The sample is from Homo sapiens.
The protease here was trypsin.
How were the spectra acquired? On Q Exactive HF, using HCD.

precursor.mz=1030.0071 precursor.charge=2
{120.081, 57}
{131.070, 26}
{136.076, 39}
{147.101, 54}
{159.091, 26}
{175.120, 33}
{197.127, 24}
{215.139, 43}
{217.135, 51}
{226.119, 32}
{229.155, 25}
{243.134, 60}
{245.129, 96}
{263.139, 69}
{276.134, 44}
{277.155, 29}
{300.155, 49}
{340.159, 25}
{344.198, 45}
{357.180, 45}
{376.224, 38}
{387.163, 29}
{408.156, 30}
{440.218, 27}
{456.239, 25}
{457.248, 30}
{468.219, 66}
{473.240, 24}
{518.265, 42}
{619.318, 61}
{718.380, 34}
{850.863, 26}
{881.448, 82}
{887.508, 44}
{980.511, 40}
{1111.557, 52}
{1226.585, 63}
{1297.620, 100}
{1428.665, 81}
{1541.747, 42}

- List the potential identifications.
  1. LEGFALMADMVYVTQSAGR, confident

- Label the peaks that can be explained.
  120.081 [imm(F)] | 136.076 [imm(Y)] | 175.120 [y1] | 215.139 [a2] | 243.134 [b2] | 263.139 [internal VY] | 276.134 [internal GFA] | 300.155 [b3] | 518.265 [b5] | 619.318 [y6] | 718.380 [y7] | 881.448 [y8] | 980.511 [y9] | 1111.557 [y10] | 1226.585 [y11] | 1297.620 [y12] | 1428.665 [y13] | 1541.747 [b14]

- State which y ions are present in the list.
  y1, y6, y7, y8, y9, y10, y11, y12 and y13.

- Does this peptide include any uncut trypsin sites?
  None were missed.